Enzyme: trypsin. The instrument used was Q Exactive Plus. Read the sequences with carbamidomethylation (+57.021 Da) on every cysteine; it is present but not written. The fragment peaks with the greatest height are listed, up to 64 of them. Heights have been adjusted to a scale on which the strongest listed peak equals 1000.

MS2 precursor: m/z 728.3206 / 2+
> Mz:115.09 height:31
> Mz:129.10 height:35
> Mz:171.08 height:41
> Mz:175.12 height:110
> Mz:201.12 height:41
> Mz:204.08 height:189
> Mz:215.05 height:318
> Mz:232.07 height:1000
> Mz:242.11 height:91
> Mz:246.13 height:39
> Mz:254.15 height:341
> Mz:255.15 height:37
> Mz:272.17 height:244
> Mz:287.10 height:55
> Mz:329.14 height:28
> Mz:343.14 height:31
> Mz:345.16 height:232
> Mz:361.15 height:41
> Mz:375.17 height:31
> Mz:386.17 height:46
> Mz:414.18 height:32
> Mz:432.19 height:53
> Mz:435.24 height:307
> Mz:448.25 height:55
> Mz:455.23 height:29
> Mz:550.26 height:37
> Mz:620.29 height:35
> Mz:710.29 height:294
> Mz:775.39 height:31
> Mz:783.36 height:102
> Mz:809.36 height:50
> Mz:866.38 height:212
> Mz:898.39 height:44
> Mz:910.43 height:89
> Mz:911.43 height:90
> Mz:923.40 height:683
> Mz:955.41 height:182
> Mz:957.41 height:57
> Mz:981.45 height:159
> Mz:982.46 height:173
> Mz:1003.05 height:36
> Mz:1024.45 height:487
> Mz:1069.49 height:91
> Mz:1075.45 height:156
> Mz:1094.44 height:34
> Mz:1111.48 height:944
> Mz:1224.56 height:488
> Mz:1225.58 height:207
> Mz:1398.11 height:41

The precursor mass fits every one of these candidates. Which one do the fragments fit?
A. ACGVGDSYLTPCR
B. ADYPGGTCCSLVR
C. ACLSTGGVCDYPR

Option C: ACLSTGGVCDYPR. Matched b and y ions stand at 5 for A, 1 for B and 14 for C.

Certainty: firm
Assigned peaks: 175.12 -> y1 | 201.12 -> int(LS) | 204.08 -> a2 | 232.07 -> b2 | 255.15 -> y2-NH3 | 272.17 -> y2 | 343.14 -> int(CLS-H2O) | 345.16 -> b3 | 361.15 -> int(CLS) | 414.18 -> b4-H2O | 432.19 -> b4 | 435.24 -> y3 | 550.26 -> y4 | 710.29 -> y5 | 809.36 -> y6 | 866.38 -> y7 | 923.40 -> y8 | 1024.45 -> y9 | 1111.48 -> y10 | 1224.56 -> y11